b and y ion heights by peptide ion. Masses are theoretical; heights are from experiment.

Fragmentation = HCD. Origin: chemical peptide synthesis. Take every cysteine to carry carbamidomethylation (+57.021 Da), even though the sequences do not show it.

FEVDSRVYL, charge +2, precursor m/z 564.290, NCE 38
132.1019 -> 5.31 [y1]
277.1183 -> 35.99 [b2]
295.1652 -> 6.21 [y2]
367.6770 -> 1.09 [b6++]
376.1867 -> 0.80 [b3]
394.2336 -> 1.10 [y3]
550.3348 -> 3.51 [y4]
637.3668 -> 100.00 [y5]
734.3468 -> 9.80 [b6]
752.3937 -> 42.41 [y6]
833.4152 -> 3.08 [b7]
851.4622 -> 51.66 [y7]
980.5048 -> 20.35 [y8]
996.4785 -> 0.64 [b8]

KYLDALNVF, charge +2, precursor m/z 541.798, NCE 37
166.0863 -> 100.00 [y1]
265.1547 -> 16.33 [y2]
292.1656 -> 5.63 [b2]
405.2496 -> 15.03 [b3]
492.2816 -> 1.21 [y4]
520.2766 -> 22.08 [b4]
563.3188 -> 8.59 [y5]
591.3137 -> 70.70 [b5]
704.3978 -> 54.83 [b6]
818.4407 -> 46.22 [b7]
917.5091 -> 7.48 [b8]

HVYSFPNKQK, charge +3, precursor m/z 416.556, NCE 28
147.1128 -> 22.50 [y1]
237.1346 -> 48.83 [b2]
275.1714 -> 9.88 [y2]
307.6847 -> 61.67 [y5++]
381.2189 -> 5.44 [y6++]
400.1979 -> 20.29 [b3]
403.2664 -> 15.04 [y3]
487.2299 -> 81.15 [b4]
506.2665 -> 8.86 [y8++]
517.3093 -> 30.22 [y4]
555.8007 -> 7.14 [y9++]
614.3621 -> 100.00 [y5]
634.2984 -> 20.98 [b5]
761.4304 -> 4.14 [y6]
848.4625 -> 8.74 [y7]

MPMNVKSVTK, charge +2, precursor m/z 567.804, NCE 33
147.1128 -> 36.08 [y1]
229.1005 -> 14.65 [b2]
248.1605 -> 15.15 [y2]
360.1410 -> 9.67 [b3]
434.2609 -> 11.50 [y4]
453.7575 -> 14.59 [y8++]
474.1839 -> 6.49 [b4]
502.2839 -> 100.00 [y9++]
562.3559 -> 13.42 [y5]
573.2524 -> 6.28 [b5]
661.4243 -> 6.74 [y6]
775.4672 -> 29.10 [y7]
887.4478 -> 4.92 [b8]
906.5077 -> 27.56 [y8]
988.4954 -> 3.55 [b9]
1003.5605 -> 31.86 [y9]

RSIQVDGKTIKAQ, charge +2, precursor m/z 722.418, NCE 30
147.0764 -> 11.05 [y1]
218.1135 -> 8.70 [y2]
346.2085 -> 35.35 [y3]
357.2245 -> 1.98 [b3]
459.2926 -> 6.75 [y4]
485.2831 -> 5.83 [b4]
493.2749 -> 14.89 [b9++]
549.8170 -> 17.47 [b10++]
560.3402 -> 5.68 [y5]
584.3515 -> 9.85 [b5]
613.8644 -> 75.00 [b11++]
649.3830 -> 100.00 [b12++]
699.3784 -> 43.99 [b6]
745.4567 -> 13.62 [y7]
756.3999 -> 4.66 [b7]
884.4948 -> 19.29 [b8]
985.5425 -> 11.80 [b9]
1098.6266 -> 26.68 [b10]
1226.7216 -> 3.04 [b11]

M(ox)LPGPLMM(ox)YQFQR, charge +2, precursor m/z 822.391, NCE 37
175.1190 -> 100.00 [y1]
261.1267 -> 38.09 [b2]
303.1775 -> 26.51 [y2]
358.1795 -> 19.04 [b3]
450.2459 -> 64.65 [y3]
566.7675 -> 18.51 [y8++]
578.3045 -> 40.11 [y4]
615.2939 -> 30.71 [y9++]
692.3311 -> 14.56 [y11++]
741.3679 -> 97.41 [y5]
888.4033 -> 43.70 [y6]
1019.4437 -> 55.18 [y7]
1132.5278 -> 22.74 [y8]
1383.6548 -> 18.98 [y11]